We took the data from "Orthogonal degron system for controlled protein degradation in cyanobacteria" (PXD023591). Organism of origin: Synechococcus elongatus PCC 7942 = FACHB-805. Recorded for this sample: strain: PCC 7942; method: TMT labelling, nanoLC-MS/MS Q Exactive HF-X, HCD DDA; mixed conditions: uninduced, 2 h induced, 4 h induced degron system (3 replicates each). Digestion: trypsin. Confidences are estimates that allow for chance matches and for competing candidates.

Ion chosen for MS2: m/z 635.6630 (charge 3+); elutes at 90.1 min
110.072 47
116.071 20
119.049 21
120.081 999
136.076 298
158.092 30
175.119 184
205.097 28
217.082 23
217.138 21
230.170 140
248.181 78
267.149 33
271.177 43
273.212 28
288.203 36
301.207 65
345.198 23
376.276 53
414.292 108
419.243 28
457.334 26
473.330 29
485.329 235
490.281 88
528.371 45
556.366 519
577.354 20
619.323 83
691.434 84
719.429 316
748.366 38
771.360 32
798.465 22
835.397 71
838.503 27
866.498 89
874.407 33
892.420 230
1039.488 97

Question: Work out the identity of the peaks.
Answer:
- 120.081: Imm-F
- 136.076: Imm-Y
- 158.092: y1-NH3
- 175.119: y1
- 205.097: int. FG
- 217.082: int. SE
- 230.170: intact tag
- 271.177: y2-NH3
- 273.212: a1
- 288.203: y2
- 301.207: b1
- 414.292: b2
- 419.243: y3
- 457.334: a3
- 485.329: b3
- 490.281: y4
- 528.371: a4
- 556.366: b4
- 619.323: y5
- 691.434: a5
- 719.429: b5
- 748.366: y6
- 835.397: y7
- 838.503: a6
- 866.498: b6
- 874.407: y8-H2O
- 892.420: y8
- 1039.488: y9

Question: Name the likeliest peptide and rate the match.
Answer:
  (+229.16)-ALAAYFFGSEEAMIR - 99%